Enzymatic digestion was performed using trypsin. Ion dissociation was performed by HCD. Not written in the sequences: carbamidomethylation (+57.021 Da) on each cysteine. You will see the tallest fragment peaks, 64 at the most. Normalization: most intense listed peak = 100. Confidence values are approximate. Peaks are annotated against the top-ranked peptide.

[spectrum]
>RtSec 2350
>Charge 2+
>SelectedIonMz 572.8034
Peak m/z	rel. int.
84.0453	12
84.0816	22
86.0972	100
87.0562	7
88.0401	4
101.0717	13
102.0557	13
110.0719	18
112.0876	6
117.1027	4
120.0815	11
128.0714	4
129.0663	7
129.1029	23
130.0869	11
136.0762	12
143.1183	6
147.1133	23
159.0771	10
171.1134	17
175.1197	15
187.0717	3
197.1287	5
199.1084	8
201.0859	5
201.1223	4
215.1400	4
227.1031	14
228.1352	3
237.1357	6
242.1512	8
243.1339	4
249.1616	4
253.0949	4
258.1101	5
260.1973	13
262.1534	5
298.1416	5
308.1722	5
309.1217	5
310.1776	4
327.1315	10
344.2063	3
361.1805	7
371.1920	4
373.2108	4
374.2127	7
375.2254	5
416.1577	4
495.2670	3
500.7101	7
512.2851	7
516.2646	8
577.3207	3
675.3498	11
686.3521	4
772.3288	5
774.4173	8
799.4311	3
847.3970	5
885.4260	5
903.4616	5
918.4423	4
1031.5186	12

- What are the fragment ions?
  y1	147.1133
y2	260.1973
y3	375.2254
y4	512.2851
y5	675.3498
y6	774.4173
y7	903.4616
y9	1031.5186
y9 2+	516.2646
b2	171.1134
b3	242.1512
b4	371.1920
y1-H2O	129.1029
y1-NH3	130.0869
a2	143.1183
internal GA-CO	101.0717
internal GA	129.0663
internal AE	201.0859
internal HN[+0.9840]	253.0949
internal GAE	258.1101
internal YHN[+0.9840]	416.1577
imm. E-H2O	84.0453
imm. K-NH3	84.0816
imm. L/I	86.0972
imm. E	102.0557
imm. H	110.0719
imm. Y	136.0762

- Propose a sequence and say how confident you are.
  IGAEVYHN[+0.9840]LK (near certain)

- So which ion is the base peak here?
  Peak m/z 86.0972 -> imm. L/I: the immonium ion of leucine or isoleucine.

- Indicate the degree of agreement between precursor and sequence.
  By calculation the m/z is 572.8035, which means an error of -0.2 ppm.

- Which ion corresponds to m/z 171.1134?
  The annotation at m/z 171.1134 is b2, which stands for the first 2 residues (IG), charge 1+.

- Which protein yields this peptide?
  Alpha-enolase (ENO1, P06733), residues 184 to 193.